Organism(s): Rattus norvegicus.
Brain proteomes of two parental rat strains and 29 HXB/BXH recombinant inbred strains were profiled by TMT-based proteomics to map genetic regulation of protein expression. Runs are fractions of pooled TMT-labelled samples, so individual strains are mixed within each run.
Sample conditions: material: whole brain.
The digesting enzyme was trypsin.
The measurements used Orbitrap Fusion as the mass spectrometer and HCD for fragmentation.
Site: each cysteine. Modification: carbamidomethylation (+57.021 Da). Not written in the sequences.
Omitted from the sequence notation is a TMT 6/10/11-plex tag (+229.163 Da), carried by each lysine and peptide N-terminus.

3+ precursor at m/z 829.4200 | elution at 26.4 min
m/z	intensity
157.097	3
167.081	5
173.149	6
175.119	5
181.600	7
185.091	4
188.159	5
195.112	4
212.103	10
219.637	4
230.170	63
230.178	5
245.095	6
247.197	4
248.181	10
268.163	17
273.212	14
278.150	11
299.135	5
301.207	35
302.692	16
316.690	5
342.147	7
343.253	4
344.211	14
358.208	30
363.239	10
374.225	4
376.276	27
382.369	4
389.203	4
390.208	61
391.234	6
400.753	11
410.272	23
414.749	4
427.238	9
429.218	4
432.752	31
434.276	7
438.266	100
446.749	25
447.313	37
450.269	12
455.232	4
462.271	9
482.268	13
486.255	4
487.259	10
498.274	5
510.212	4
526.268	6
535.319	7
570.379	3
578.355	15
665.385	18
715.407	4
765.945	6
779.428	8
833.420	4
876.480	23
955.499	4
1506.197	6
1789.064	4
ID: AHPPM[+15.9949]IAVGSDDSSPNSMAK
Match confidence: almost certain
Mods: oxidation on M5; Chemical formula: C99[13C]8H174N26[15N]2O35S2; Precursor mass error: +1.4 ppm; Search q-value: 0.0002; Neutral mass: 2485.238 Da; Order taken from the database: V8-S14
Ions assigned:
internal-VG	157.097
internal-SP-H2O	167.081
internal-SP	185.091
internal-PP	195.112
internal-PN	212.103
b2²⁺	219.637
cleaved tag	230.170
internal-PM[+15.9949]	245.095
b3²⁺	268.163
a1	273.212
internal-SPN	299.135
b1	301.207
b4²⁺	316.690
internal-PPM[+15.9949]	342.147
y1	376.276
b5²⁺	390.208
a2	410.272
internal-PM[+15.9949]IA	429.218
b2	438.266
b6²⁺	446.749
y2	447.313
internal-PPM[+15.9949]I	455.232
b7²⁺	482.268
internal-PPM[+15.9949]IA	526.268
b3	535.319
y3	578.355
y4	665.385
b5-CH4SO	715.407
y5	779.428
y6	876.480